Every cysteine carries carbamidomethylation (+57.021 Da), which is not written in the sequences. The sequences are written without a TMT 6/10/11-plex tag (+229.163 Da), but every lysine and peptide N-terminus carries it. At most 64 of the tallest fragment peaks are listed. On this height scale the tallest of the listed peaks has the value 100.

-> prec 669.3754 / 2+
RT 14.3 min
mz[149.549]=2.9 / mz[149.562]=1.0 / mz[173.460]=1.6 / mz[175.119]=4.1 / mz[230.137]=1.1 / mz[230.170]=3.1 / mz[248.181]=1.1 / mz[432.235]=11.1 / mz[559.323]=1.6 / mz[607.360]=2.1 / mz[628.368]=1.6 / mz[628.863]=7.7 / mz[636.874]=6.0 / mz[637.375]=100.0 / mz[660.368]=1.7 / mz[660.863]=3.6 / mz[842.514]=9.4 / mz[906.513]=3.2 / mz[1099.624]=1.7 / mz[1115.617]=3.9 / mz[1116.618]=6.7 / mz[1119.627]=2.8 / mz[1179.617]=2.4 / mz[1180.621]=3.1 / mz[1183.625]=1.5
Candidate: M[+15.9949]KGDWAR
Conf.: 90%
Formula: C53[13C]8H98N14[15N]2O15S
Calculated monoisotopic mass: 1336.7327 Da
Precursor error: +2.6 ppm
Intensity explained: 74%
Bonds covered: 2 of 6
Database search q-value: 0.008
Observed mass: 1336.736 Da
Order taken from the database: M1-D4, W5-A6
Annotation: 175.119 = y1, 230.170 = cleaved tag, 432.235 = y3, 637.375 = precursor-CH4SO 2+, 660.368 = precursor-H2O 2+, 660.863 = precursor-NH3 2+, 842.514 = b4-CH4SO, 906.513 = b4, 1099.624 = b6-CH4SO

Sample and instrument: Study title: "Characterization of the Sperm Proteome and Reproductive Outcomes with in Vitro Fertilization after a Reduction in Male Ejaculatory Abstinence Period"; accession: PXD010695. The sample derives from Homo sapiens. Sample details: material: sperm from semen; clinical group: normal. The proteins underwent trypsin digestion. Fragmentation was carried out by HCD, with Orbitrap Fusion as the instrument.